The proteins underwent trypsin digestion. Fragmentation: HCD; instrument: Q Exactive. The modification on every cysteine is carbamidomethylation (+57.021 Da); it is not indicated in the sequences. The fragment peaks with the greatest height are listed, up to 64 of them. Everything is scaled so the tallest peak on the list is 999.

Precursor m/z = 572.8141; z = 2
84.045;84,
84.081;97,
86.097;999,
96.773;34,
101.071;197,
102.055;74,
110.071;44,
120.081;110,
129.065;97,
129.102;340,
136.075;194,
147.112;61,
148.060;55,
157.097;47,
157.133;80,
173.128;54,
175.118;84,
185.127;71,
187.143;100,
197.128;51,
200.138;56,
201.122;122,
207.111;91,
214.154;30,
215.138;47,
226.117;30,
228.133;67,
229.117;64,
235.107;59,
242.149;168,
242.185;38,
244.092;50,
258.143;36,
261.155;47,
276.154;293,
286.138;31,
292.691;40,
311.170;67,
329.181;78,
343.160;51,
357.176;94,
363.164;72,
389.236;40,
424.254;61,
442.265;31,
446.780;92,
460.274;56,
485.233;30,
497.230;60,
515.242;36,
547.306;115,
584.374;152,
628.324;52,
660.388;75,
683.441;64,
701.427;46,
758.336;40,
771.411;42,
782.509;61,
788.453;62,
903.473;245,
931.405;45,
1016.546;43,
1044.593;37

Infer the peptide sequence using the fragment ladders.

The uncharged mass of the precursor at m/z 572.8141 (2+) is 1143.614 Da.

Take water plus a proton (19.018) as the start and read the y series from the C-terminus:
y1 148.060: +129.042 = E
y2 276.154: +128.094 = K
y3 389.236: +113.082 = L/I
y4 460.274: +71.038 = A
y5 547.306: +87.032 = S
y6 660.388: +113.082 = L/I
y7 788.453: +128.065 = Q
y8 903.473: +115.020 = D
Intact peptide (MH+) less the final y ion: 241.15 = a gap that fits L/I + Q (order open)

b ions, from the N-terminus, starting at a proton (1.007):
b? 129.065: +128.058 = a gap that fits Q, or A + G (order open)
b? 242.149: +113.084 = L/I
b? 357.176: +115.027 = D
b? 485.233: +128.057 = Q

That gives <128.058>LDQLSALKE; these steps do not settle the rest. Read L as L or I.

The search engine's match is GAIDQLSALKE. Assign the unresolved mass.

The gap of 128.058 is GA, calculated 128.059.
Whole peptide: calculated 1143.614 Da, measured 1143.614.

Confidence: confident
Labelled peaks: 148.060 -> y1; 276.154 -> y2; 389.236 -> y3; 460.274 -> y4; 547.306 -> y5; 660.388 -> y6; 788.453 -> y7; 903.473 -> y8; 129.065 -> b2; 242.149 -> b3; 357.176 -> b4; 485.233 -> b5; 258.143 -> y2-18; 442.265 -> y4-18; 101.071 -> a2; 214.154 -> a3; 329.181 -> a4; 157.133 -> int(AI-28); 173.128 -> int(LS-28); 185.127 -> int(AI); 201.122 -> int(LS); 229.117 -> int(ID); 242.185 -> int(LK); 244.092 -> int(DQ); 84.045 -> immonium E-18; 84.081 -> immonium K-17; 86.097 -> immonium L/I; 102.055 -> immonium E